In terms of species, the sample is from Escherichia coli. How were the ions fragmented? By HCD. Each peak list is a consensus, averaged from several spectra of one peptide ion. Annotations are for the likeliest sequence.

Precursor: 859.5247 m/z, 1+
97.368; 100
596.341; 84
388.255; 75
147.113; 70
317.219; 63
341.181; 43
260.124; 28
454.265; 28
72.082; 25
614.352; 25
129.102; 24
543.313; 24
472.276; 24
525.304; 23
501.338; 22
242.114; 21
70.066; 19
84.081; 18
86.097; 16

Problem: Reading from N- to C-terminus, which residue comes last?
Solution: K (lysine).

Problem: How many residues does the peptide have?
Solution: 9 amino acid residues.

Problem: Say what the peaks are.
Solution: 147.113: y1, 317.219: y3, 388.255: y4, 501.338: y5, 260.124: b3, 472.276: b5, 543.313: b6, 614.352: b7, 129.102: y1-H2O, 341.181: b4-H2O, 454.265: b5-H2O, 525.304: b6-H2O, 596.341: b7-H2O, 72.082: imm(V), 84.081: imm(K-NH3), 86.097: imm(L/I)

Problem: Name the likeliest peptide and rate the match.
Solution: TGTVLAAVK 0.99

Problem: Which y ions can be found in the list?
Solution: y1, y3, y4 and y5.

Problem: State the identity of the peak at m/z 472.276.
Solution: m/z 472.276, ion b5, the first 5 residues (TGTVL), charge 1+.

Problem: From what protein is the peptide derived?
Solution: tRNA-modifying protein YgfZ (ygfZ, P0ADE8), residues 276 to 284.

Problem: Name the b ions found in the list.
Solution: b3, b5, b6 and b7.